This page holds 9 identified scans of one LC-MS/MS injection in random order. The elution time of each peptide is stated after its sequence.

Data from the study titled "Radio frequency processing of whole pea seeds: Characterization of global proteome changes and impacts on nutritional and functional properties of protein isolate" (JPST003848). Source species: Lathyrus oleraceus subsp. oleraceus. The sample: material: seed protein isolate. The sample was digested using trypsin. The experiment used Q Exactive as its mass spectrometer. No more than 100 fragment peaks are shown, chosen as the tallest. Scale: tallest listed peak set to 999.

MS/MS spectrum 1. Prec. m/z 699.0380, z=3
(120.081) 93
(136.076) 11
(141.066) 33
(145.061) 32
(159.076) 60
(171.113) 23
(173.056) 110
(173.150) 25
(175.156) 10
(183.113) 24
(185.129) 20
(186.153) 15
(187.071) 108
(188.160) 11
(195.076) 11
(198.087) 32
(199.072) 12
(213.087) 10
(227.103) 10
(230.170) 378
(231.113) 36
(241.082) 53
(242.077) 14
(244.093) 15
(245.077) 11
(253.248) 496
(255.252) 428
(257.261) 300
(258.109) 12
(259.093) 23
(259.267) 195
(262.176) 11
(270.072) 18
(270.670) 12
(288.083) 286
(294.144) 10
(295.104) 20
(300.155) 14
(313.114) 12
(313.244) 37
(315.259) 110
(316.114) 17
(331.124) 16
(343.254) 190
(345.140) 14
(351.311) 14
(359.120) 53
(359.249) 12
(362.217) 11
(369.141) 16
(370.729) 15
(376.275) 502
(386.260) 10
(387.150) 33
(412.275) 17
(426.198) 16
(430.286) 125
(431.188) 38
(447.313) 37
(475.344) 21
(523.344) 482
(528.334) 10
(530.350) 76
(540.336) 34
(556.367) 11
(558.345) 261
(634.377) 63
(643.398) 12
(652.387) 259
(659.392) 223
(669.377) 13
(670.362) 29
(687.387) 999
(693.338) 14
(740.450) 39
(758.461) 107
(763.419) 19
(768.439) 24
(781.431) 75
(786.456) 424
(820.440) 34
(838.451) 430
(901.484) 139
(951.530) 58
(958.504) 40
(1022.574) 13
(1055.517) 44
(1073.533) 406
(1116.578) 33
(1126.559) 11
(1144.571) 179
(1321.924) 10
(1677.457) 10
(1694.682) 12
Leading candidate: [TMT6plex]-ISQEVN[Deamidated]GDALGEEFK[TMT6plex]
Probability: 99%
Assigned peaks: 120.08 (immonium F), 145.06 (N[Deamidated]G-CO internal), 159.08 (DA-CO internal), 171.11 (LG internal), 173.06 (N[Deamidated]G internal), 185.13 (AL internal), 187.07 (DA internal), 230.17 (tag ion), 241.08 (EE-H2O internal), 244.09 (GDA internal), 258.11 (QE internal), 259.09 (EE internal), 262.18 (y2++), 288.08 (N[Deamidated]GD internal), 300.16 (DAL internal), 315.26 (a1), 316.11 (GEE internal), 343.25 (b1), 345.14 (SQE internal), 359.12 (N[Deamidated]GDA internal), 359.25 (y1-NH3), 376.28 (y1), 387.15 (VN[Deamidated]GD internal), 412.28 (b2-H2O), 430.29 (b2), 523.34 (y2), 530.35 (a3), 540.34 (b3-H2O), 558.35 (b3), 634.38 (y3-H2O), 652.39 (y3), 659.39 (a4), 669.38 (b4-H2O), 670.36 (b4-NH3), 687.39 (b4), 758.46 (a5), 763.42 (y4-H2O), 768.44 (b5-H2O), 781.43 (y4), 786.46 (b5), 820.44 (y5-H2O), 838.45 (y5), 901.48 (b6), 951.53 (y6), 958.50 (b7), 1022.57 (y7), 1055.52 (b8-H2O), 1073.53 (b8), 1116.58 (a9), 1126.56 (b9-H2O), 1144.57 (b9)
Elution time: 62.0 minutes

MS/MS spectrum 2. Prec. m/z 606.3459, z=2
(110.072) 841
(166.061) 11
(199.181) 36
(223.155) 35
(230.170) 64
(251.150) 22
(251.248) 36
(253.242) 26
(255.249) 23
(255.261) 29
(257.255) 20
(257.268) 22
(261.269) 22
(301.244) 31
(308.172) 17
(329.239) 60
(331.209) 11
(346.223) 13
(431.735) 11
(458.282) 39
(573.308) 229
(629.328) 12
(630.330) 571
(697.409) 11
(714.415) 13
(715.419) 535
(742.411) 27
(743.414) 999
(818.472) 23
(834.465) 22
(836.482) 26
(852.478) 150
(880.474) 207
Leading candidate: [TMT6plex]-VEDGLHIIS
Probability: 95%
Assigned peaks: 110.07 (immonium H), 223.16 (LH-CO internal), 230.17 (tag ion), 251.15 (LH internal), 301.24 (a1), 308.17 (GLH internal), 329.24 (b1), 431.74 (b6-H2O++), 458.28 (b2), 573.31 (b3), 630.33 (b4), 715.42 (a5), 743.41 (b5), 852.48 (a6), 880.47 (b6)
Elution time: 54.8 minutes

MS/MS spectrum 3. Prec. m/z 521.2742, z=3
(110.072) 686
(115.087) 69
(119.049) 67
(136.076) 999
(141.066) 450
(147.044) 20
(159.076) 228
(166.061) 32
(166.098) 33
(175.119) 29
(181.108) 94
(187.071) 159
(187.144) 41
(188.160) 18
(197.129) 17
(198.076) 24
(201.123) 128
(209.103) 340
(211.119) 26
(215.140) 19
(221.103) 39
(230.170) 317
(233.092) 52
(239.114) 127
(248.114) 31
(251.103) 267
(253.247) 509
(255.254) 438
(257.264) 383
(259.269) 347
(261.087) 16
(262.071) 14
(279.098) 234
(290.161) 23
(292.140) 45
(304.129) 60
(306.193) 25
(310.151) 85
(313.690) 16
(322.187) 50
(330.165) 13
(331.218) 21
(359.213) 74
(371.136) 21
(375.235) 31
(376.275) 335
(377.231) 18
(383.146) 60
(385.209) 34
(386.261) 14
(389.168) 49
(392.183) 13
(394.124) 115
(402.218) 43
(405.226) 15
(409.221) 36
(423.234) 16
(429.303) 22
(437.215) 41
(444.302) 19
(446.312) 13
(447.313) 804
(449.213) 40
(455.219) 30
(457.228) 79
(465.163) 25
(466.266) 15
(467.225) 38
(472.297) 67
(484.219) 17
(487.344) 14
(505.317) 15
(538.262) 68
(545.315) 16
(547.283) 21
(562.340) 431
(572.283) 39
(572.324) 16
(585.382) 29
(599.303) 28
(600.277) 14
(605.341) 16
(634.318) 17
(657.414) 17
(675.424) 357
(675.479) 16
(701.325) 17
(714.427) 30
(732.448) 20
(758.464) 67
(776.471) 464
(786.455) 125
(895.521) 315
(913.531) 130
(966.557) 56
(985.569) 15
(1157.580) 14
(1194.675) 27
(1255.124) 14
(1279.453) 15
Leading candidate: ADYDIAHTLDAK[TMT6plex]
Probability: 99%
Assigned peaks: 110.07 (immonium H), 136.08 (immonium Y), 159.08 (a2), 181.11 (AH-CO internal), 187.07 (b2), 187.14 (TL-CO internal), 197.13 (TL-H2O internal), 209.10 (AH internal), 211.12 (HT-CO internal), 215.14 (TL internal), 221.10 (HT-H2O internal), 230.17 (tag ion), 239.11 (HT internal), 251.10 (DY-CO internal), 279.10 (DY internal), 292.14 (AHT-H2O internal), 310.15 (AHT internal), 322.19 (IAH internal), 330.17 (TLD internal), 376.28 (y1), 392.18 (YDI internal), 394.12 (DYD internal), 423.23 (IAHT internal), 429.30 (y2-H2O), 437.22 (DIAH internal), 447.31 (y2), 465.16 (b4), 467.23 (HTLD internal), 545.32 (y3-NH3), 562.34 (y3), 657.41 (y4-H2O), 675.42 (y4), 758.46 (y5-H2O), 776.47 (y5), 895.52 (y6-H2O), 913.53 (y6), 966.56 (y7-H2O), 1194.68 (y9-H2O)
Elution time: 45.3 minutes

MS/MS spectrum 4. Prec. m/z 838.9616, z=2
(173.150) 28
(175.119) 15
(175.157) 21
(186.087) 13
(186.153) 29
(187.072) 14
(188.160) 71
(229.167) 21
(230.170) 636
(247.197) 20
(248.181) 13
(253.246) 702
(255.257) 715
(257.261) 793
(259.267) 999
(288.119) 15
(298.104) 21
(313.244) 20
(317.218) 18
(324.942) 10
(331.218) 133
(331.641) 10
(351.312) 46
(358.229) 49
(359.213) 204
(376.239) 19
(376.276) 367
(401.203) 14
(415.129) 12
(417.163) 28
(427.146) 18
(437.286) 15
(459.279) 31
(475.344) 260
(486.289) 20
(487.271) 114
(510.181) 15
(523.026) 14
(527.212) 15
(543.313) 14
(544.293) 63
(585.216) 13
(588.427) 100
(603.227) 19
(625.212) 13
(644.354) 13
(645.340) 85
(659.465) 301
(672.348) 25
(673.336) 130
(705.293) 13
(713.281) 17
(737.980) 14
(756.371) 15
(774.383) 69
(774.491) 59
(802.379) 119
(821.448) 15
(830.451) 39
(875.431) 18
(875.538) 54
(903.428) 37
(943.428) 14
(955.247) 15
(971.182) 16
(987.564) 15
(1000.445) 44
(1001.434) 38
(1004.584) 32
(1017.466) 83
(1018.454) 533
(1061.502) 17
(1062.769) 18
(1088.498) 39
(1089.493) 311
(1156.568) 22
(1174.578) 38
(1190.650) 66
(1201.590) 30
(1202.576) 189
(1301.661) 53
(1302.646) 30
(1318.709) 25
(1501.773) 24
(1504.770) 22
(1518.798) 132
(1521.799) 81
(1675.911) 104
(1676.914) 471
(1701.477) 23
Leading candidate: [TMT6plex]-Q[Deamidated]QGEETDAIVK[TMT6plex]
Probability: 85%
Could also be: [TMT6plex]-QQ[Deamidated]GEETDAIVK[TMT6plex] (prob. 15%)
Assigned peaks, taking the likeliest candidate: 230.17 (tag ion), 288.12 (TDA internal), 331.22 (a1), 359.21 (b1), 376.28 (y1), 401.20 (TDAI internal), 417.16 (GEET internal), 459.28 (a2), 475.34 (y2), 487.27 (b2), 544.29 (b3), 588.43 (y3), 645.34 (a4), 659.47 (y4), 673.34 (b4), 774.38 (a5), 774.49 (y5), 802.38 (b5), 830.45 (prec-NH3++), 875.43 (a6), 875.54 (y6), 903.43 (b6), 987.56 (y7-NH3), 1000.45 (b7-H2O), 1001.43 (b7-NH3), 1004.58 (y7), 1018.45 (b7), 1061.50 (a8), 1089.49 (b8), 1174.58 (a9), 1190.65 (y9), 1202.58 (b9), 1318.71 (y10), 1676.91 (prec)
Elution time: 39.7 minutes

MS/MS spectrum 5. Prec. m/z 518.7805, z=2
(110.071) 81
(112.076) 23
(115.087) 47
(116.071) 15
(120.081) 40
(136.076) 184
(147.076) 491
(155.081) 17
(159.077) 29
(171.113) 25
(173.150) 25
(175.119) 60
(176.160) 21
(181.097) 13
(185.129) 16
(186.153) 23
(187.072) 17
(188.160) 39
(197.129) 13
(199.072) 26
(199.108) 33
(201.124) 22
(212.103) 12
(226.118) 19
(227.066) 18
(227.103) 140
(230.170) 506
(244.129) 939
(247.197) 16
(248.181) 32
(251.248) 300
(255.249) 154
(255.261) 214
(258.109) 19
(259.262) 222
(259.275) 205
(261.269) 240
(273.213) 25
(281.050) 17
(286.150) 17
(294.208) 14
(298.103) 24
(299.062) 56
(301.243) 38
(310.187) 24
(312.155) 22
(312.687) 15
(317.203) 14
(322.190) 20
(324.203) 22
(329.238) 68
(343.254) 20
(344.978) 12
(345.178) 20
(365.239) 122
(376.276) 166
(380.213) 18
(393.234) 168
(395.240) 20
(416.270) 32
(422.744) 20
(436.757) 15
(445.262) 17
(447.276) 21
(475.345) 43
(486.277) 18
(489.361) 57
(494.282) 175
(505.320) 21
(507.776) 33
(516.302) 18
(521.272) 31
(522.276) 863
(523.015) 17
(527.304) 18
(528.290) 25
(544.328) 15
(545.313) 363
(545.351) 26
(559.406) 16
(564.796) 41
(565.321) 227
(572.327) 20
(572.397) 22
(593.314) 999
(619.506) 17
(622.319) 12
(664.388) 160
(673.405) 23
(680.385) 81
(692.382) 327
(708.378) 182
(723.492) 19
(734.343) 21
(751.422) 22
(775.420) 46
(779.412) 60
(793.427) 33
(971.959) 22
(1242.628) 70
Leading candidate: [TMT6plex]-YEAVTPQ
Probability: 95%
Assigned peaks: 136.08 (immonium Y), 147.08 (y1), 171.11 (AV internal), 181.10 (TP-H2O internal), 199.11 (TP internal), 201.12 (VT internal), 226.12 (y2-H2O), 227.10 (y2-NH3), 230.17 (tag ion), 244.13 (y2), 345.18 (y3), 365.24 (a1), 393.23 (b1), 494.28 (a2), 522.28 (b2), 565.32 (a3), 593.31 (b3), 664.39 (a4), 692.38 (b4), 775.42 (b5-H2O), 793.43 (b5)
Elution time: 39.5 minutes

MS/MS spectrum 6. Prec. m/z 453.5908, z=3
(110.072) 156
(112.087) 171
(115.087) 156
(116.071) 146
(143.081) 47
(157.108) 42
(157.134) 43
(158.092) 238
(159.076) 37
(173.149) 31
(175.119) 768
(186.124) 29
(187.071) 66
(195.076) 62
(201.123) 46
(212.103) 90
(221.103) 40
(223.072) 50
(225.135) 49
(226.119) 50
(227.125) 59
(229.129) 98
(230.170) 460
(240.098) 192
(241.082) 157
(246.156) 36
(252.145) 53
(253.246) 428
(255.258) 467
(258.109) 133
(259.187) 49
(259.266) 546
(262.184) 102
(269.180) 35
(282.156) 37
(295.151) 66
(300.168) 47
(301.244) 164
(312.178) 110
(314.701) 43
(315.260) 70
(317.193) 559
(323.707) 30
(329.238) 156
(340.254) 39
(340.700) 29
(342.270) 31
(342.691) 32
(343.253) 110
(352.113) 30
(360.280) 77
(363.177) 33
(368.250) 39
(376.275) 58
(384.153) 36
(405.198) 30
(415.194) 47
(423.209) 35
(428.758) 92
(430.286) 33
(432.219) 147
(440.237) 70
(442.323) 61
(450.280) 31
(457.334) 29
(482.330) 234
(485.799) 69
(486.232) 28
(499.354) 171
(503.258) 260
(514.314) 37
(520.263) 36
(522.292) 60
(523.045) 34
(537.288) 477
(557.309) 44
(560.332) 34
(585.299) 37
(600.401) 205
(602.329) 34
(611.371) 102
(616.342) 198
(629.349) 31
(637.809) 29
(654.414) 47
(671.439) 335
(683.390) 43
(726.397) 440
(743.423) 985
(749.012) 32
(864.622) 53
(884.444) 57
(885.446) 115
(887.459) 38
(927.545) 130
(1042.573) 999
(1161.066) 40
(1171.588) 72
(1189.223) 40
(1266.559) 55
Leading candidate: [TMT6plex]-IREN[Deamidated]IADAAR
Probability: 99%
Assigned peaks: 112.09 (immonium R-NH3), 115.09 (AA-CO internal), 143.08 (AA internal), 157.11 (y1-H2O), 158.09 (y1-NH3), 159.08 (AD-CO internal), 175.12 (y1), 187.07 (AD internal), 229.13 (y2-NH3), 230.17 (tag ion), 246.16 (y2), 258.11 (ADA internal), 300.17 (y3-NH3), 314.70 (b3++), 315.26 (a1), 317.19 (y3), 343.25 (b1), 415.19 (y4-NH3), 428.76 (b5++), 432.22 (y4), 482.33 (b2-NH3), 486.23 (y5-NH3), 499.35 (b2), 503.26 (y5), 557.31 (b8++), 600.40 (a3), 611.37 (b3-NH3), 616.34 (y6), 726.40 (b4-NH3), 743.42 (b4), 927.55 (b6), 1042.57 (b7)
Elution time: 33.7 minutes

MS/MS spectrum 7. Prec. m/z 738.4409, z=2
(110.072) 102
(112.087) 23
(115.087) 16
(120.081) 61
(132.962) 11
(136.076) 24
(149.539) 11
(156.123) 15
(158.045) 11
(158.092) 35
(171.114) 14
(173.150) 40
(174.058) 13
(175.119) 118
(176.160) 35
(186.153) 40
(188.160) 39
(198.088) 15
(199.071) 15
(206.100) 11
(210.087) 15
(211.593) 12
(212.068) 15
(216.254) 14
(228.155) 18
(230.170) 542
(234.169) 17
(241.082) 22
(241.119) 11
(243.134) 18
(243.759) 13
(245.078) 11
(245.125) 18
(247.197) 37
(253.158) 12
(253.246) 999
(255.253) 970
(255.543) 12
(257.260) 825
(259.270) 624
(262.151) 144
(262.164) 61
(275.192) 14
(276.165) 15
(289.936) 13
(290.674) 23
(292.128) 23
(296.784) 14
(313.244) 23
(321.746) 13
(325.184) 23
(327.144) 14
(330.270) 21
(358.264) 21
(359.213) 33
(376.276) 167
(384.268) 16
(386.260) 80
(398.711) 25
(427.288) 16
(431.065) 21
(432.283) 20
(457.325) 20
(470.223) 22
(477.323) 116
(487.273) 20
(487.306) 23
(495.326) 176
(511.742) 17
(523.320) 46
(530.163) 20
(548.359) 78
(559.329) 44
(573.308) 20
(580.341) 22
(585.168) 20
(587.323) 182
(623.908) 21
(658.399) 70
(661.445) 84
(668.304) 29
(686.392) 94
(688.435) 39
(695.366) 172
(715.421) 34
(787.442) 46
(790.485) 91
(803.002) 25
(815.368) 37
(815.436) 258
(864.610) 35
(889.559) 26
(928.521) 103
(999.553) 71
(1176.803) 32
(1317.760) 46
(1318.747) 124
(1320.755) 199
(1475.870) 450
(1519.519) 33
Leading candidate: [TMT6plex]-EK[Succinyl]VELATK[TMT6plex]
Probability: 90%
Assigned peaks: 230.17 (tag ion), 358.26 (y1-H2O), 359.21 (b1), 376.28 (y1), 477.32 (y2), 548.36 (y3), 559.33 (y7++), 587.32 (b2), 658.40 (a3), 661.45 (y4), 686.39 (b3), 787.44 (a4), 790.49 (y5), 815.44 (b4), 889.56 (y6), 928.52 (b5), 999.55 (b6), 1475.87 (prec)
Elution time: 45.3 minutes

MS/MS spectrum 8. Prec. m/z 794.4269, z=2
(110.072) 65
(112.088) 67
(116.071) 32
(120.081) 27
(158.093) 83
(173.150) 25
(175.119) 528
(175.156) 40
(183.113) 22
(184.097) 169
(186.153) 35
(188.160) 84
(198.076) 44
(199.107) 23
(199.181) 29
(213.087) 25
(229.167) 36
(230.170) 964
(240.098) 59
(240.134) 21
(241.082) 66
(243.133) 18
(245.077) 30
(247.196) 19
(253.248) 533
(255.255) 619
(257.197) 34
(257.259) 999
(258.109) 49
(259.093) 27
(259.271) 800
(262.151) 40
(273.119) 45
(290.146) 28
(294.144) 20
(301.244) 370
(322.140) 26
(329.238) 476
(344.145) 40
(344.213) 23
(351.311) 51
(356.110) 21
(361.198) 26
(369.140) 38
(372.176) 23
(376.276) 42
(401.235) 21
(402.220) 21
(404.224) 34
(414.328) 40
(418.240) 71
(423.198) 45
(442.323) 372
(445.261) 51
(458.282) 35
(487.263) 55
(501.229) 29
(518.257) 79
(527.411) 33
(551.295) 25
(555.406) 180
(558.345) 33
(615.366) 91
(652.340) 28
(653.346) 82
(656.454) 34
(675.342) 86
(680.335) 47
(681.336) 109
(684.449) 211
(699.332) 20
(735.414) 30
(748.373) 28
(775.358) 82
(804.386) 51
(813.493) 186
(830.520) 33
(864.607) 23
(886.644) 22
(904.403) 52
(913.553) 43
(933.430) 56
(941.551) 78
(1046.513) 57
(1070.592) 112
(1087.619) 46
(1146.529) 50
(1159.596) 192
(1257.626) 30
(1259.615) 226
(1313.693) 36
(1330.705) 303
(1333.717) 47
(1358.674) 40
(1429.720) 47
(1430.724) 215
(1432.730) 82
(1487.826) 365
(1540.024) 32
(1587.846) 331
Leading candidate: [TMT6plex]-VLLEEQEK[Succinyl]DR
Probability: 90%
Assigned peaks: 112.09 (immonium R-NH3), 158.09 (y1-NH3), 175.12 (y1), 230.17 (tag ion), 273.12 (y2-NH3), 290.15 (y2), 301.24 (a1), 329.24 (b1), 372.18 (LEE internal), 414.33 (a2), 442.32 (b2), 501.23 (y3-NH3), 518.26 (y3), 527.41 (a3), 555.41 (b3), 656.45 (a4), 684.45 (b4), 775.36 (y5), 813.49 (b5), 904.40 (y6), 913.55 (a6), 941.55 (b6), 1070.59 (b7), 1146.53 (y8), 1259.62 (y9), 1587.85 (prec)
Elution time: 45.4 minutes

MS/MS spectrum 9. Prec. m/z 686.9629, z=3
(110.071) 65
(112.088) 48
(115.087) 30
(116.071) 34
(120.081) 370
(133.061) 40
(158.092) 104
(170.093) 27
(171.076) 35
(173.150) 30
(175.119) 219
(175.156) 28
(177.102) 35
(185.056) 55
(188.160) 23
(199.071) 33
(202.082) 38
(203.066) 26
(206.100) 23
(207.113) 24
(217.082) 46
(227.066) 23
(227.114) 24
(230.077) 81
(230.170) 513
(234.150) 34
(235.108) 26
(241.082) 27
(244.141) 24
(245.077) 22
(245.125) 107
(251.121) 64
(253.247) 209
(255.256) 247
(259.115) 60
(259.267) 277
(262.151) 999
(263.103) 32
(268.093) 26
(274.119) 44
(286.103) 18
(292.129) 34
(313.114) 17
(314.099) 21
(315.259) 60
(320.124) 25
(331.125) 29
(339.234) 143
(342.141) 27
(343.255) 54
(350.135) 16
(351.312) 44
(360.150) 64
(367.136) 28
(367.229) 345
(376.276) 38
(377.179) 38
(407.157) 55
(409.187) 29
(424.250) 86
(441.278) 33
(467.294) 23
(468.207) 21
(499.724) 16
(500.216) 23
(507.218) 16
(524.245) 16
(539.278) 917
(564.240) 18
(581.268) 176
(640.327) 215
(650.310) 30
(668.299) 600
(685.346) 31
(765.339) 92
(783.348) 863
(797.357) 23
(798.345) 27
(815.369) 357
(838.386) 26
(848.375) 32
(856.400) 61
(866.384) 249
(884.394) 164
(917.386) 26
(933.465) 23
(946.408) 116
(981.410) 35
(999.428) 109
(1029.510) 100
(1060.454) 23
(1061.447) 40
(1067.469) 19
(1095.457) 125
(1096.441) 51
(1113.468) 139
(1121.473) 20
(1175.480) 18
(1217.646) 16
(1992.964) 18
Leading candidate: [TMT6plex]-HGDEDTN[Deamidated]NMFSGFDSR
Probability: 95%
Assigned peaks: 110.07 (immonium H), 112.09 (immonium R-NH3), 120.08 (immonium F), 158.09 (y1-NH3), 175.12 (y1), 185.06 (DS-H2O internal), 199.07 (DT-H2O internal), 202.08 (N[Deamidated]N-CO internal), 203.07 (DS internal), 207.11 (FS-CO internal), 217.08 (DT internal), 227.07 (DE-H2O internal), 230.08 (N[Deamidated]N internal), 230.17 (tag ion), 235.11 (FS internal), 244.14 (y2-H2O), 245.08 (DE internal), 245.13 (y2-NH3), 262.15 (y2), 263.10 (FD internal), 274.12 (FSG-H2O internal), 292.13 (FSG internal), 313.11 (TN[Deamidated]N-H2O internal), 320.12 (GFD internal), 331.13 (TN[Deamidated]N internal), 339.23 (a1), 350.14 (FDS internal), 360.15 (y3-NH3), 367.23 (b1), 377.18 (y3), 407.16 (SGFD internal), 424.25 (b2), 500.22 (b7++), 507.22 (y4-NH3), 524.25 (y4), 539.28 (b3), 564.24 (y5-NH3), 581.27 (y5), 650.31 (b4-H2O), 668.30 (y6), 765.34 (b5-H2O), 783.35 (b5), 797.36 (y7-H2O), 798.35 (y7-NH3), 815.37 (y7), 856.40 (a6), 866.38 (b6-H2O), 884.39 (b6), 946.41 (y8), 981.41 (b7-H2O), 999.43 (b7), 1060.45 (y9), 1095.46 (b8-H2O), 1096.44 (b8-NH3), 1113.47 (b8), 1175.48 (y10)
Elution time: 44.1 minutes